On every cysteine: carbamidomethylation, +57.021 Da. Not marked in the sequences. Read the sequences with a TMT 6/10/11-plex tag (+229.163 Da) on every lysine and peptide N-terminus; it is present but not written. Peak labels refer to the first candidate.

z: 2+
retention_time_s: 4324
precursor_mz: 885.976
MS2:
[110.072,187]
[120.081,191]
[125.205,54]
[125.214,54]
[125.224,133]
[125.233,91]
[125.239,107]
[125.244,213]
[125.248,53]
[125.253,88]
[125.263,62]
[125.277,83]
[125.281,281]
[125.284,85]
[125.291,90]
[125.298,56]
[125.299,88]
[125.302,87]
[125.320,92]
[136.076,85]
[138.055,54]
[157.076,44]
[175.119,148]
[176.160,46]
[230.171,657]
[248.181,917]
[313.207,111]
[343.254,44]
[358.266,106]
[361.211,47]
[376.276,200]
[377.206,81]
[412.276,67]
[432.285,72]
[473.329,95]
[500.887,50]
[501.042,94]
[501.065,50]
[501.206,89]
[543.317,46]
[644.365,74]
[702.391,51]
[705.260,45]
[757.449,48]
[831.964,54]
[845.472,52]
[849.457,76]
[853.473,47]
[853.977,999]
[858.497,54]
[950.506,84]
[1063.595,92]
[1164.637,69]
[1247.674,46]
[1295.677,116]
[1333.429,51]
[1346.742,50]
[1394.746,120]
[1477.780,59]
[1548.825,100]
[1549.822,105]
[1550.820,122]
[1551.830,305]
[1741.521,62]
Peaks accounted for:
ion	m/z
y1 +R	175.119
y7	702.391
y8 +F	849.457
y9 +T	950.506
y10 +L	1063.595
y11 +T	1164.637
y12 +M	1295.677
y13 +V	1394.746
b1 +M(+15.99)	377.206
b2-CH4SO	412.276
b3-CH4SO	543.317
b4-CH4SO	644.365
b5-CH4SO	757.449
b6-CH4SO	858.497
b12-H2O	1477.780
p-CH4SO 2+	853.977
immonium F	120.081
intact tag	230.171
ID: M(+15.99)VMTLTFGGIQATR
Chance of being right: 90%
PTMs: oxidation on M1 | Formula: C74[13C]4H132N19[15N]O22S2 | Calculated mass: 1769.9371 Da | Explained intensity: 38% | Bonds covered: 8 of 13 | Source protein: Cellular retinoic acid-binding protein 1 (fabp7a, A0A8C5F734) | Location: 114-127 | Species: Gadus morhua | Measured neutral mass: 1769.937 Da

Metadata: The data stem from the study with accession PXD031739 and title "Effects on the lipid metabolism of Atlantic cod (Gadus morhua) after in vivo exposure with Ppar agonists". The origin of the sample is Gadus morhua. Experimental condition: material: liver. Digest: trypsin. The mass spectrometer used was Q Exactive, with HCD as the fragmentation method.